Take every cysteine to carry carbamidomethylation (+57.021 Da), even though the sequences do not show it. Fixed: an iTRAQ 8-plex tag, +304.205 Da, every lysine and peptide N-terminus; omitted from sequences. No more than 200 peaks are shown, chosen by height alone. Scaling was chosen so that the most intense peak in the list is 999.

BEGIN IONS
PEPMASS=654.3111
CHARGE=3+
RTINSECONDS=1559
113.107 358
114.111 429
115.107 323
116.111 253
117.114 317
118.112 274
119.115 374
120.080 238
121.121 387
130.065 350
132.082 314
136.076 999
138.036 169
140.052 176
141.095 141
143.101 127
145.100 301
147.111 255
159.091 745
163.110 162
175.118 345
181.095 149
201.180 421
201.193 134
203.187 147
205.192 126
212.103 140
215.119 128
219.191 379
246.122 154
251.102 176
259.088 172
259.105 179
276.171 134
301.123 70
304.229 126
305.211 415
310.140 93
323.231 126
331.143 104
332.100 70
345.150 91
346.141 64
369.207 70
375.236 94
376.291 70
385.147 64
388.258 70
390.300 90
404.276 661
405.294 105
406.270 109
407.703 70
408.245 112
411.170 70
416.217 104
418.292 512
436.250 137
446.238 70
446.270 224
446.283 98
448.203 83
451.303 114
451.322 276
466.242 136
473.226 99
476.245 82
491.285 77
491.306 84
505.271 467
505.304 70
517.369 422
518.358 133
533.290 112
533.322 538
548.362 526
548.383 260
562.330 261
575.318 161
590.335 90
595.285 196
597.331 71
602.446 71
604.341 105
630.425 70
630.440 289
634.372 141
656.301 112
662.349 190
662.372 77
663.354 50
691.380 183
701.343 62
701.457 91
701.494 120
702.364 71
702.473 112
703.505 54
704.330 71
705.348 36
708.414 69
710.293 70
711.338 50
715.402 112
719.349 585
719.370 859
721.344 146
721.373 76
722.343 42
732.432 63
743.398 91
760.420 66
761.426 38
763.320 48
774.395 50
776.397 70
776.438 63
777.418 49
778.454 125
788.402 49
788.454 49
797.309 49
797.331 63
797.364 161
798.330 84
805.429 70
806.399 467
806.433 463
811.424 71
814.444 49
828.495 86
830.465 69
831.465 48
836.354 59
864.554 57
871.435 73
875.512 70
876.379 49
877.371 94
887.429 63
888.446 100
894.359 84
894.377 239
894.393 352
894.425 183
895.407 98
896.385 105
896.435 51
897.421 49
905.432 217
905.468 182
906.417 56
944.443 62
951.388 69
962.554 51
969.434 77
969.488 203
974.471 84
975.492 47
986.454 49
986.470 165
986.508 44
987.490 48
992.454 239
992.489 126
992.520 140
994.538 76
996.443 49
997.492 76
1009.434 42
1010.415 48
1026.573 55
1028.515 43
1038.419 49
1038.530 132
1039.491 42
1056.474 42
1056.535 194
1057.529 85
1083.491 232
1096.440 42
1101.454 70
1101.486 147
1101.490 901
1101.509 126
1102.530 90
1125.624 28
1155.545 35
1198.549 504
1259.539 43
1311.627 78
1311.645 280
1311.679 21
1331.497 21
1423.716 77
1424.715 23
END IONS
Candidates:
- LDTGN(deam)YSWGSEAVTR (confident)
Modifications: deamidation on N5 | Share of listed intensity explained: 34% | Bond coverage: 14 of 14 | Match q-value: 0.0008 | Order taken from the database: none
Interpreted peaks: 136.076 immonium Y | 719.370 y7 | 159.091 immonium W | 533.322 b2 | 418.292 b1 | 806.433 b5 | 114.111 tag reporter | 305.211 intact tag | 121.121 tag reporter | 119.115 tag reporter | 113.107 tag reporter | 175.118 y1 | 115.107 tag reporter | 117.114 tag reporter | 118.112 tag reporter | 116.111 tag reporter | 446.270 y4 | 905.432 y8 | 969.488 b6 | 1056.535 b7 | 662.349 y6 | 691.380 b4 | 575.318 y5 | 634.372 b3 | 276.171 y2 | 1038.530 b7-18 | 215.119 y4-17^2 | 992.489 y9 | 331.143 SWG internal | 888.446 y8-17 | 375.236 y3 | 390.300 a1 | 1057.529 b7 iso1 | 974.471 y9-18 | 702.364 y7-17 | 887.429 y8-18 | 701.343 y7-18 | 663.354 y6 iso1 | 788.402 b5-18 | 763.320 y14-18^2 | 1028.515 a7 | 1039.491 b7-17 | 1155.545 y10

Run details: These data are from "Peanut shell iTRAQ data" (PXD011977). Organism(s): Arachis hypogaea. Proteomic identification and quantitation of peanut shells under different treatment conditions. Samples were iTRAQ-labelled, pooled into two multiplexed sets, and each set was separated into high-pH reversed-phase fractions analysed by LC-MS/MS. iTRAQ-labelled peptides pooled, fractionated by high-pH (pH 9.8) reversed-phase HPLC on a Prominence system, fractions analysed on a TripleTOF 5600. Recorded for this sample: run type: fraction series; material: shell; extract: high-pH reversed-phase peptide fraction; itraq channels: mixed treatment conditions. The enzyme used for digestion was trypsin. Measurements were performed with TripleTOF 5600 as the instrument.